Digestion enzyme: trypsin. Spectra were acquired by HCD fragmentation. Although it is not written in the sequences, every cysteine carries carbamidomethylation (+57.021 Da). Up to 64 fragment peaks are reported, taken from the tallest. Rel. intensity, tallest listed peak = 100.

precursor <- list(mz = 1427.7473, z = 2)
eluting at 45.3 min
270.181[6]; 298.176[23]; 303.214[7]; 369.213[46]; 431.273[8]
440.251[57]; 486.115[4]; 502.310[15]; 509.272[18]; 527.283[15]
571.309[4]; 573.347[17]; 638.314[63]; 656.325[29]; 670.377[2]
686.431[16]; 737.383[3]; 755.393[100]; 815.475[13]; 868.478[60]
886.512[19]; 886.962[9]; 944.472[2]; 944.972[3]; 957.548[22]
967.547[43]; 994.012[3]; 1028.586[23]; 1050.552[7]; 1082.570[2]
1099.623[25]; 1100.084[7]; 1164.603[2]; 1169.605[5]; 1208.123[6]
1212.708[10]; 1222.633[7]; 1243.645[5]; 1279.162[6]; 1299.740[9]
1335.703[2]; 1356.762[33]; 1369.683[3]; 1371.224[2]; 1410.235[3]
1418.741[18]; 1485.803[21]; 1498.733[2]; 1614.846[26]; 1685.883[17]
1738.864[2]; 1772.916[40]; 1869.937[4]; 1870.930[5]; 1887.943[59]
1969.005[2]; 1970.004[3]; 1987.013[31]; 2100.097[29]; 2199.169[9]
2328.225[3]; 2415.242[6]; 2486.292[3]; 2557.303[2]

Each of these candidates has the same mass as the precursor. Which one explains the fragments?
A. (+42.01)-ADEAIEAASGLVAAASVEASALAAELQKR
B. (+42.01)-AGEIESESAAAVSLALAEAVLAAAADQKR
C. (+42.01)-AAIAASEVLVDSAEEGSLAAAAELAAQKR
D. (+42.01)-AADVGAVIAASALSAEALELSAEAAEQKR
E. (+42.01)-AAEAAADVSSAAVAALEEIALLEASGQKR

(C)
Series b and y, matched ions: 4 for A, 3 for B, 48 for C, 6 for D and 6 for E.

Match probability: 0.99
Peak assignments:
303.214  y2
431.273  y3
502.310  y4
573.347  y5
686.431  y6
815.475  y7
886.512  y8
957.548  y9
1028.586  y10
1099.623  y11
1212.708  y12
1299.740  y13
1356.762  y14
1485.803  y15
1614.846  y16
1685.883  y17
1772.916  y18
886.962  y18 2+
1887.943  y19
944.472  y19 2+
1987.013  y20
994.012  y20 2+
2100.097  y21
1050.552  y21 2+
2199.169  y22
1100.084  y22 2+
2328.225  y23
1164.603  y23 2+
2415.242  y24
1208.123  y24 2+
2486.292  y25
1243.645  y25 2+
2557.303  y26
1279.162  y26 2+
1335.703  y27 2+
1371.224  y28 2+
298.176  b3
369.213  b4
440.251  b5
527.283  b6
656.325  b7
755.393  b8
868.478  b9
967.547  b10
1082.570  b11
1169.605  b12
1369.683  b14
1498.733  b15
670.377  y14-NH3 2+
1869.937  y19-H2O
1870.930  y19-NH3
509.272  b6-H2O
638.314  b7-H2O
737.383  b8-H2O
1222.633  b13-H2O
270.181  a3
1418.741  precursor-H2O 2+
944.972  y19 2+ iso1